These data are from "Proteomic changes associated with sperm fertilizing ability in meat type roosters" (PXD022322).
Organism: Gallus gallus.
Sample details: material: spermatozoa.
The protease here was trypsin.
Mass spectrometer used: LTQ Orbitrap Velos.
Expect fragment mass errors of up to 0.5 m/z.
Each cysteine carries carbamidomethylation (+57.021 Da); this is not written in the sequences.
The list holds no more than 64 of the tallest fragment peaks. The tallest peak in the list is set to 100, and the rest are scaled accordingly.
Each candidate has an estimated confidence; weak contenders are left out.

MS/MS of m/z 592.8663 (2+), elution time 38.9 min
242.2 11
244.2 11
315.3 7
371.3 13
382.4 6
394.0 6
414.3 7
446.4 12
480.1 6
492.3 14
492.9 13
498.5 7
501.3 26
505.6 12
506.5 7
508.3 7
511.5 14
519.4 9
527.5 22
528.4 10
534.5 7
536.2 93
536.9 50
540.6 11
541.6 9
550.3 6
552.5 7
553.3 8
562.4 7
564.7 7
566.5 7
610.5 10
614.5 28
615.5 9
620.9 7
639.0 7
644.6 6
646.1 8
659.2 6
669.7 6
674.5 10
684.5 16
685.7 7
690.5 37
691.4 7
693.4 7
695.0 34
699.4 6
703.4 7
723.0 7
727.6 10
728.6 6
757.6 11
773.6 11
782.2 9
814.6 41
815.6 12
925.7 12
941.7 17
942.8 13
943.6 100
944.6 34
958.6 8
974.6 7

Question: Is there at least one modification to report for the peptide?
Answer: Nope.

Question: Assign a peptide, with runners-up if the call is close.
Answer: {"LKESLLSVAPK": "firm"}

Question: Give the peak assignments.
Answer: b2+ = 242.2, y2+ = 244.2, y3+ = 315.3, b3+ = 371.3, y4+ = 414.3, y5+ = 501.3, y10++ = 536.2, b5-H2O+ = 553.3, y6+ = 614.5, y6+ M+1 = 615.5, b6+ = 684.5, y7+ = 727.6, y7+ M+1 = 728.6, y8+ = 814.6, y8+ M+1 = 815.6, b9+ = 941.7, y9+ = 943.6, y9+ M+1 = 944.6